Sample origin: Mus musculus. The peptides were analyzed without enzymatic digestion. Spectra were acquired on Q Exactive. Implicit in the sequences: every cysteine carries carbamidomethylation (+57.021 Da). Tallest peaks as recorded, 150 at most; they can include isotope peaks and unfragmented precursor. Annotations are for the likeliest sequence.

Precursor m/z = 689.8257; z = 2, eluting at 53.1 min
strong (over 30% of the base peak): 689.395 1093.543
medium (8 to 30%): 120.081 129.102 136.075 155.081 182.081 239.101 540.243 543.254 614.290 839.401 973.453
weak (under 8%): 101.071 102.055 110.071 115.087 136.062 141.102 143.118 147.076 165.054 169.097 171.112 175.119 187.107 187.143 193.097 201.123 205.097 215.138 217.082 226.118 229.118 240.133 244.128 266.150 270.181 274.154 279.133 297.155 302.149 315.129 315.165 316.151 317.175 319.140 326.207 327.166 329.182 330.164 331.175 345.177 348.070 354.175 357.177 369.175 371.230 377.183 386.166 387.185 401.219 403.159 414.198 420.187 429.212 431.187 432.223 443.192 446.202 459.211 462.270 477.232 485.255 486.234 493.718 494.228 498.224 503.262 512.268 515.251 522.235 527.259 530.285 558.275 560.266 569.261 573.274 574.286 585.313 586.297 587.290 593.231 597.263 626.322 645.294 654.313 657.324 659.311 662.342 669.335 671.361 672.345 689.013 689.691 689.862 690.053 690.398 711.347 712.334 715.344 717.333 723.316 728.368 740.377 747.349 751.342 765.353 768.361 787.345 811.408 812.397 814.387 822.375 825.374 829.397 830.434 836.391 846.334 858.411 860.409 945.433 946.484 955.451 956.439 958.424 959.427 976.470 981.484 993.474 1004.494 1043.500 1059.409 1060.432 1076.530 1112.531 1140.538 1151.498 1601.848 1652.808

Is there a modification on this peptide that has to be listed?
None to report.

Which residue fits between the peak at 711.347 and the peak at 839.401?
Taking the difference yields 128.054, in agreement with glutamine (Q), residue mass 128.059.

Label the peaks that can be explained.
y1+ at 182.081; y2+ at 239.101; y3+ at 386.166; y4+ at 443.192; y5+ at 540.243; y7+ at 765.353; b2+ at 169.097; b3+ at 266.150; b4+ at 429.212; b5+ at 486.234; b6+ at 614.290; b7+ at 711.347; b8+ at 839.401; b10+ at 993.474; b11+ at 1140.538; b6-NH3+ at 597.263; b8-NH3+ at 822.375; a2+ at 141.102; a4+ at 401.219; a6+ at 586.297; a8+ at 811.408; internal PGF at 302.149; internal QPQ at 354.175; internal PYGQ at 446.202; internal PQPGF at 527.259; internal PPYGQ at 543.254; immonium Q at 101.071; immonium F at 120.081; immonium Y at 136.075

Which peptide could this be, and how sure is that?
APPYGQPQPGFGY
Probability: 0.99

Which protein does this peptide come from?
Clathrin heavy chain 1 (Cltc, Q68FD5), residues 1661 to 1673 (shared; other genes: 1).

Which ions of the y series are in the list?
y1, y2, y3, y4, y5 and y7.

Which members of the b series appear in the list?
b2, b3, b4, b5, b6, b7, b8, b10 and b11.

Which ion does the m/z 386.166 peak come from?
mz=386.166; ion=y3+; description=the last 3 residues (FGY), charge 1+